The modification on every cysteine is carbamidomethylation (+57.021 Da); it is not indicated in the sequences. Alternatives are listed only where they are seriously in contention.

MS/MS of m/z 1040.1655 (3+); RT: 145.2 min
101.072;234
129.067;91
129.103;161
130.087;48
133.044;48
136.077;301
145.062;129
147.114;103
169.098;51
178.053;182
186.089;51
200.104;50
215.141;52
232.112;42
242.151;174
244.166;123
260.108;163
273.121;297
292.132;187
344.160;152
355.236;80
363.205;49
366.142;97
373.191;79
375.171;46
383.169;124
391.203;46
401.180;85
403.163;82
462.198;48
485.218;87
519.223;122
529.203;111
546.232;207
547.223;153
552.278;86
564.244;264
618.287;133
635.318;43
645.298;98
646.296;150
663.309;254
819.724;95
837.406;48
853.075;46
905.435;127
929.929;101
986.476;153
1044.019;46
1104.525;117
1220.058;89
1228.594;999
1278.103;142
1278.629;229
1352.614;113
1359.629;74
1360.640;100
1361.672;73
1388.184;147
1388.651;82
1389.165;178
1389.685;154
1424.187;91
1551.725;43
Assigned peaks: 101.072 [Imm-Q], 129.067 [int AG], 129.103 [y1-H2O], 130.087 [y1-NH3], 133.044 [Imm-C(cam)], 136.077 [Imm-Y], 145.062 [b2], 147.114 [y1], 169.098 [int AP], 186.089 [int GQ], 200.104 [int QA], 273.121 [b3], 292.132 [int AGY], 344.160 [b4], 383.169 [b5-H2O], 401.180 [b5], 485.218 [int PCNI], 546.232 [b6-H2O], 547.223 [b6-NH3], 564.244 [b6], 635.318 [a7], 645.298 [b7-H2O], 646.296 [b7-NH3], 663.309 [b7], 837.406 [b16++], 905.435 [y8], 929.929 [y18++], 986.476 [y19++], 1104.525 [y11], 1220.058 [y23-NH3++], 1228.594 [y23++], 1278.103 [y24++], 1359.629 [y25++]
Plausible peptides: {"SGQAGYVPCNILGEARPEDAGAPFEQAGQ[+0.9840]K": "50%", "SGQAGYVPCNILGEARPEDAGAPFEQ[+0.9840]AGQK": "40%"}
Observed mass: 3117.475 Da

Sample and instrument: Sample origin: Homo sapiens. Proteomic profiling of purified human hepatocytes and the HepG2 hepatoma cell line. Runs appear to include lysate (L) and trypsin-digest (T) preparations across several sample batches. Sample details: method: Q Exactive, LC-MS/MS. Digestion enzyme: trypsin. Ions fragmented via HCD.